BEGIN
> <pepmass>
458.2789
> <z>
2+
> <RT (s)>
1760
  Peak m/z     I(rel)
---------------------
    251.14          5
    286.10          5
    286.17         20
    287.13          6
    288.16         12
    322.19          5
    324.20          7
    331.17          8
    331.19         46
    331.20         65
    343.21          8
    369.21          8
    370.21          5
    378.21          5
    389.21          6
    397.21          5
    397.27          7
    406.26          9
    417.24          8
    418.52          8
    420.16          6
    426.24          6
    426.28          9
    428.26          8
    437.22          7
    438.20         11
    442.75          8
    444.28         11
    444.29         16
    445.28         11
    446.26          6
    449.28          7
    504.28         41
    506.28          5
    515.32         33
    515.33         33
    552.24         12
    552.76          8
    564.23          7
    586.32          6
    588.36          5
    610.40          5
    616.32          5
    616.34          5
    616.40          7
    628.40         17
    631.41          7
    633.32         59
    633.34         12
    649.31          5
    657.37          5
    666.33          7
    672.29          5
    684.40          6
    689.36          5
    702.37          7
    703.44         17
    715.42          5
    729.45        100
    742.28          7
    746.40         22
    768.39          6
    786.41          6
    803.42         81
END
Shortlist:
1. SVTLALPSK - very high
Chemical formula: C41H74N10O13 | Calculated monoisotopic mass: 914.5437 Da | Intensity explained: 29% | From protein: ATP phosphoribosyltransferase (hisG, Q579Q6) | Protein positions: 2-10 | Observed mass: 914.543 Da | Order not fixed by the main ion series: S1-V2, P7-K9
Fragment annotation: b3 (288.16), y3 (331.20), internal ALPS (369.21), y4-H2O (426.28), y4 (444.28), prec-H2O++ (449.28), y5 (515.32), y6 (628.40), y7 (729.45)
Likely also present: LGIESLER, charge 2, m/z 458.76; its peaks: y3 (417.24), y4 (504.28), y5 (633.32), y6 (746.40), y7 (803.42)

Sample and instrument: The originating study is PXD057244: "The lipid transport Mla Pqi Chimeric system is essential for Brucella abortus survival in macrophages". The sample comes from Brucella abortus. Sample conditions: material: cell lysate; extract: Strep-tag affinity pull-down of MpcA (MagStrep XT beads). Enzymatic digestion was performed using trypsin. Analysis was carried out on timsTOF Pro.